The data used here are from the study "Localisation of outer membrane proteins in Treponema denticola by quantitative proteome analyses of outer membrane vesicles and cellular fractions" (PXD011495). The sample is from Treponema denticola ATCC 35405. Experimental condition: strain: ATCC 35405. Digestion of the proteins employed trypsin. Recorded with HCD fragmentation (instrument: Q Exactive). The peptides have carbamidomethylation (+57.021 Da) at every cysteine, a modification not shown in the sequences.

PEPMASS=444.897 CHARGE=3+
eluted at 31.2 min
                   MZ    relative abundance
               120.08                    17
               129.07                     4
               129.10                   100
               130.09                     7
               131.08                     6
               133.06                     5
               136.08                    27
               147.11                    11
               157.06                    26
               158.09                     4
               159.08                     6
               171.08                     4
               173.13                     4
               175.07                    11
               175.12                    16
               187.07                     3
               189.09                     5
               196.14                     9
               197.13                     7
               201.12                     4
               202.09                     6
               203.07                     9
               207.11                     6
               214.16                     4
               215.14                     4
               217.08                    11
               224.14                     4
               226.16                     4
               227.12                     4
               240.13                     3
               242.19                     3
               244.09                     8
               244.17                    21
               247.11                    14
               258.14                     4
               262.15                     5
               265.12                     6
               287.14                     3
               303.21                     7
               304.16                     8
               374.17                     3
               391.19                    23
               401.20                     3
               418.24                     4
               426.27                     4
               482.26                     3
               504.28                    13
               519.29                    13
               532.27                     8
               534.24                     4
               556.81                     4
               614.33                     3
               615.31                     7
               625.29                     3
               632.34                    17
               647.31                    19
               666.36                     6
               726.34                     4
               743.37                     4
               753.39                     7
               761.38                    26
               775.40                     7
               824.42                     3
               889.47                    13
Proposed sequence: SDQLKEQLSRE (99%)
Modifications: none
Theoretical neutral mass: 1331.6681 Da
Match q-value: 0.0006
From protein: Polymer-forming cytoskeletal protein (TDE_1707, Q73M04)
Residues: 128-138
Organism: Treponema denticola
Observed mass: 1331.669 Da
Order not shown by the fragments: S1-D2, Q3-L4, R10-E11
Identified fragments: y6 761.38, y3 391.19, y5 632.34, y4 504.28, y7 889.47, a2 175.07, b2 203.07, y2 304.16, y5-NH3 615.31, y6-H2O 743.37, y9-H2O 2+ 556.81, y2-NH3 287.14, y5-H2O 614.33, y3-NH3 374.17
Apparently also in the isolation window: EYTDASFTDRK, 3+, precursor 444.87. Ions: y1 147.11, y2 303.21, y3 418.24, y4 519.29, y5 666.36, y6 753.39, y7 824.42